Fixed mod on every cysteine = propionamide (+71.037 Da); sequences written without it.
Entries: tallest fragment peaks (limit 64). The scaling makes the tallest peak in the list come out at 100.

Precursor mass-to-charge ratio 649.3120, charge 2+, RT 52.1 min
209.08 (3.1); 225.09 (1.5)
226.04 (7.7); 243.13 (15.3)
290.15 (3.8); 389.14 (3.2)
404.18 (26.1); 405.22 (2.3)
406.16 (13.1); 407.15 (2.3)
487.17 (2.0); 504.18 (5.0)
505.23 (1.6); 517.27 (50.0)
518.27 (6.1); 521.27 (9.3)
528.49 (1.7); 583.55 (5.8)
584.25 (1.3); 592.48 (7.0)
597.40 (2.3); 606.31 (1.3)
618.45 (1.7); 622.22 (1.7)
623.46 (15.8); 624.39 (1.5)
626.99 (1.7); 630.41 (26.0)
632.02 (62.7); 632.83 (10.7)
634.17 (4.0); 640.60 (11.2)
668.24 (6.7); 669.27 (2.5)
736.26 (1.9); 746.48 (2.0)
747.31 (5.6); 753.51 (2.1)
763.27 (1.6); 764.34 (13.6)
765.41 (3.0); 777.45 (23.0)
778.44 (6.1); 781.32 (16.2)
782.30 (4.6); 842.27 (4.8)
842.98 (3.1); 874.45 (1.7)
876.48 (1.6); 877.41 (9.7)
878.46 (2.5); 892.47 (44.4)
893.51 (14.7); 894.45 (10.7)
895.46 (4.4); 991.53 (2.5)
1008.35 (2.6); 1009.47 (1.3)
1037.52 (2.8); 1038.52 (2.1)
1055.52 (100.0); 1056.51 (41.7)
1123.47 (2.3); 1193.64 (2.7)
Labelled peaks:
290.15  y2 +DR
404.18  y3 +N
517.27  y4 +L
630.41  y5 +I
777.45  y6 +F
892.47  y7 +D
1055.52  y8 +Y
592.48  y9^2 +Q
243.13  b2 +NQ
406.16  b3 +Y
521.27  b4 +D
668.24  b5 +F
781.32  b6 +I
894.45  b7 +L
1008.35  b8 +N
1123.47  b9 +D
874.45  y7-18
1037.52  y8-18
225.09  b2-18
226.04  b2-17
389.14  b3-17
504.18  b4-17
764.34  b6-17
876.48  b7-18
877.41  b7-17
991.53  b8-17
640.60  precursor-18^2
405.22  y3 isotope
407.15  b3 isotope
505.23  b4-17 isotope
518.27  y4 isotope
669.27  b5 isotope
765.41  b6-17 isotope
778.44  y6 isotope
782.30  b6 isotope
878.46  b7-17 isotope
893.51  y7 isotope
895.46  b7 isotope
1009.47  b8 isotope
1056.51  y8 isotope
Best match: NQYDFILNDR (99%)
Mods: none
Molecular formula: C57H84N16O19
Matched intensity: 78%
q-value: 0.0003
Neutral mass: 1296.609 Da
Order not shown by the fragments: none

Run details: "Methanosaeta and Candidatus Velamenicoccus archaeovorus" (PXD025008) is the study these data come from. Digestion was done with trypsin. Instrument used: LTQ Orbitrap Velos. Fragmentation used: CID. Fragments were measured at unit resolution, so match them within 0.5 m/z.